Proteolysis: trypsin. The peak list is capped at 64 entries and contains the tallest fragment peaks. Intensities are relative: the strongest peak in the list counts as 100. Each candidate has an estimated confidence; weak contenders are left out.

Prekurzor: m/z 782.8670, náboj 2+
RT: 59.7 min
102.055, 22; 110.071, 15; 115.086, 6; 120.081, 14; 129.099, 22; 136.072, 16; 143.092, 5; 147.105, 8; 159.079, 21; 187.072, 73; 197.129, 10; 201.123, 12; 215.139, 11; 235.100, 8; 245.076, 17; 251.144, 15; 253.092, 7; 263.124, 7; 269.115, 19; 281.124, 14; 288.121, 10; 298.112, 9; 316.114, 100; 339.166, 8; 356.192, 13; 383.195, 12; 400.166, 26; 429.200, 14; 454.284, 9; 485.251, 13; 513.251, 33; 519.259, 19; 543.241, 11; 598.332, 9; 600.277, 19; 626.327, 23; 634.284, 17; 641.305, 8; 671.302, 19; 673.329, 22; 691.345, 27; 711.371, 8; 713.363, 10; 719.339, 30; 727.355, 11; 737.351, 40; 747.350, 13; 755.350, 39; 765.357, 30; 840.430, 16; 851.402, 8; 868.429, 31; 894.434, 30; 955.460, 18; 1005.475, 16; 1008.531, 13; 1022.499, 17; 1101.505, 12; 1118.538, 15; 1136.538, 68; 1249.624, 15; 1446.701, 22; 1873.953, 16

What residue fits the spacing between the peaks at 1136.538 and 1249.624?
The spacing of 113.086 matches leucine or isoleucine (L/I), whose residue mass is 113.084.

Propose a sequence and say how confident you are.
ADEINQIFDHISY [99%]

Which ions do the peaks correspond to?
269.115 [y_2], 519.259 [y_4], 634.284 [y_5], 894.434 [y_7], 1022.499 [y_8], 1136.538 [y_9], 1249.624 [y_10], 747.350 [y_12^2], 187.072 [b_2], 316.114 [b_3], 429.200 [b_4], 543.241 [b_5], 671.302 [b_6], 1005.475 [y_8-NH3], 1118.538 [y_9-H2O], 159.079 [a_2], 288.121 [a_3], 201.123 [int(IS)], 245.076 [int(DE)], 253.092 [int(DH)], 356.192 [int(INQ)], 400.166 [int(FDH)], 102.055 [imm(E)], 110.071 [imm(H)], 120.081 [imm(F)]

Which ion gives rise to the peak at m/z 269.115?
The annotation at m/z 269.115 is y_2, which stands for the last 2 residues (SY), charge 1+.